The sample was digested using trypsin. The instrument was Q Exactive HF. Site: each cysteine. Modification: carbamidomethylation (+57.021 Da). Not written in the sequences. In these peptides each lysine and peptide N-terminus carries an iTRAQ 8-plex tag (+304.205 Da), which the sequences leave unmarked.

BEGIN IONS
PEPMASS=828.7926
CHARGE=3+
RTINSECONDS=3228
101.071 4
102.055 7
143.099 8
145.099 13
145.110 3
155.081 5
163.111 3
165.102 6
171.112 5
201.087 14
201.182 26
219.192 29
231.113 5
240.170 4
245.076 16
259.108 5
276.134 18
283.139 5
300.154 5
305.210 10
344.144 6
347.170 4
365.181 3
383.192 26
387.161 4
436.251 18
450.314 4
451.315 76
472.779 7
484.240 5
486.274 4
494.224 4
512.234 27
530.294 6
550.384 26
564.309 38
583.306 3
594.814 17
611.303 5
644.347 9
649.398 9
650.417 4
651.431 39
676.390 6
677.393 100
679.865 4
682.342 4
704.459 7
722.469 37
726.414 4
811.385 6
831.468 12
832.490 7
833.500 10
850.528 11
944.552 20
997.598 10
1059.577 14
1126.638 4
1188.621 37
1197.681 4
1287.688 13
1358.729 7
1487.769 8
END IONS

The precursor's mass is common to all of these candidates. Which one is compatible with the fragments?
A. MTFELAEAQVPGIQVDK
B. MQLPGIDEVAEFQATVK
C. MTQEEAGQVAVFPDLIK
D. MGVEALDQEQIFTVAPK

B
Matched b and y ions: 2 for A, 18 for B, 2 for C and 2 for D.

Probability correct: 99%
Peak annotations:
y1+ 451.315
y2+ 550.384
y3+ 651.431
y4+ 722.469
y5+ 850.528
y6+ 997.598
y7+ 1126.638
y8+ 1197.681
b1+ 436.251
b2+ 564.309
b3+ 677.393
b5+ 831.468
b6+ 944.552
b7+ 1059.577
b8+ 1188.621
b9+ 1287.688
b10+ 1358.729
b11+ 1487.769
y4-H2O+ 704.459
y5-NH3+ 833.500
a3+ 649.398
internal-PG 155.081
internal-GI 171.112
internal-AE 201.087
internal-DE 245.076
internal-FQ 276.134
internal-EVA 300.154
internal-DEV 344.144
internal-FQA 347.170
internal-PGID 383.192
internal-PGIDE 512.234
internal-PGIDEV 611.303
Imm-Q 101.071
Imm-E 102.055
cleaved tag 305.210